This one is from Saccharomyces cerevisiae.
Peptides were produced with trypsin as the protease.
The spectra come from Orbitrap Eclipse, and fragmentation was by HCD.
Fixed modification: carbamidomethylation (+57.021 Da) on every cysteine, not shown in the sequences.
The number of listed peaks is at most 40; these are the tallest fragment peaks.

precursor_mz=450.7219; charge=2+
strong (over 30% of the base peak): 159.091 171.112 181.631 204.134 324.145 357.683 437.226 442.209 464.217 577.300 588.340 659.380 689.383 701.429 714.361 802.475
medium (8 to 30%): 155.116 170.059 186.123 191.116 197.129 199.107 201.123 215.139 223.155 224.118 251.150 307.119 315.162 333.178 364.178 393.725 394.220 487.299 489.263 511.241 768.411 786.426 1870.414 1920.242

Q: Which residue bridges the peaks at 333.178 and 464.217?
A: The residue mass of methionine (M) is 131.040, which matches the gap of 131.039.

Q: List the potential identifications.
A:
1. WHIMEGK (confidence 99%)

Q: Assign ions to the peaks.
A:
y2	204.134
y3	333.178
y4	464.217
y5	577.300
y6	714.361
y6^2+	357.683
b2	324.145
b3	437.226
y2-18	186.123
y3-18	315.162
precursor-17^2+	442.209
internal HI-28	223.155
internal HI	251.150
immonium W	159.091

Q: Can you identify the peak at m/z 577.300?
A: m/z 577.300 is assigned as y5, that is, the last 5 residues (IMEGK), charge 1+.

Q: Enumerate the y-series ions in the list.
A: y2, y3, y4, y5 and y6.